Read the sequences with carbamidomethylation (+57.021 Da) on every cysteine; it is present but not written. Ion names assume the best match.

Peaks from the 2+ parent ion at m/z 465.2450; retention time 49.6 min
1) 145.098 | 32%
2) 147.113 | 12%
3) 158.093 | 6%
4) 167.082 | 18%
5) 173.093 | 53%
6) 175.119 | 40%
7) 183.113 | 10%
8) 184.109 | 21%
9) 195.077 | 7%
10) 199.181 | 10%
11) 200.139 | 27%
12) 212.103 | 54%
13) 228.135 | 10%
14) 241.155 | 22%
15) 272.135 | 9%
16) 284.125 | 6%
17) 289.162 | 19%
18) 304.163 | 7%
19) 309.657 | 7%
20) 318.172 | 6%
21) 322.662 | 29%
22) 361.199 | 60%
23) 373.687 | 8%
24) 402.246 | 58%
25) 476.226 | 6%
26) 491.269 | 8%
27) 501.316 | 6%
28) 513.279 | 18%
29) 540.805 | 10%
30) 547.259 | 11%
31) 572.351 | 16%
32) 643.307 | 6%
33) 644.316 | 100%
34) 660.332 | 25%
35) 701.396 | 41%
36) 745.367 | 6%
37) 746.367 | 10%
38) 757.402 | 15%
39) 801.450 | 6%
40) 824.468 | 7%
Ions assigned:
| m/z | ion |
|---|---|
| 175.119 | y1 |
| 361.199 | y2 |
| 476.226 | y3 |
| 547.259 | y4 |
| 644.316 | y5 |
| 322.662 | y5^2+ |
| 757.402 | y6 |
| 173.093 | b2 |
| 158.093 | y1-NH3 |
| 145.098 | a2 |
| 284.125 | PAD internal |
Best match: TALPADWR
ID confidence: high, 99%
Other contenders: none in contention
Calculated mass: 928.4767 Da; Bond coverage: 6 of 7; Protein: Uncharacterized protein (CHLRE_10g436550v5, A0A2K3DA85); Species: Chlamydomonas reinhardtii; Observed mass: 928.475 Da

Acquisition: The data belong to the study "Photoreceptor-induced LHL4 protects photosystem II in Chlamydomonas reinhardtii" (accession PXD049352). Organism: Chlamydomonas reinhardtii. The proteins were cleaved with trypsin. The data come from Orbitrap Exploris 480.